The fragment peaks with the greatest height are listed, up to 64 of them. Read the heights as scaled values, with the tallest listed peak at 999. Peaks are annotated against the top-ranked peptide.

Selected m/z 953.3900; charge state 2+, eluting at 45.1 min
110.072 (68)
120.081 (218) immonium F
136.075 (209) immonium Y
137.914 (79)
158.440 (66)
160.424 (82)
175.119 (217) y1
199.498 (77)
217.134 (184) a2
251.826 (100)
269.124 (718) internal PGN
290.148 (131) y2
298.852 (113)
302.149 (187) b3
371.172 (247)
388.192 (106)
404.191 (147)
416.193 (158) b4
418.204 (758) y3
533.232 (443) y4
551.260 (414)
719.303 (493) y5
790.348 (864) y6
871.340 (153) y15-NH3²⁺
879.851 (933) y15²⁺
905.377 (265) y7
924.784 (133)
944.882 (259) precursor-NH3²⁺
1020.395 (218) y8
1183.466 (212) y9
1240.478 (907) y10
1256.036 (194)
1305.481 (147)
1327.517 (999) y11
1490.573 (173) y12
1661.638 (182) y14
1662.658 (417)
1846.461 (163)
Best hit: FPGNYSGYDDAWDQDR
Match confidence: 99%
Formula: C84H108N22O30 | Theoretical neutral mass: 1904.7602 Da | Order not fixed by the main ion series: none

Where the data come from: Organism: Homo sapiens. Peptide fragmentation: HCD.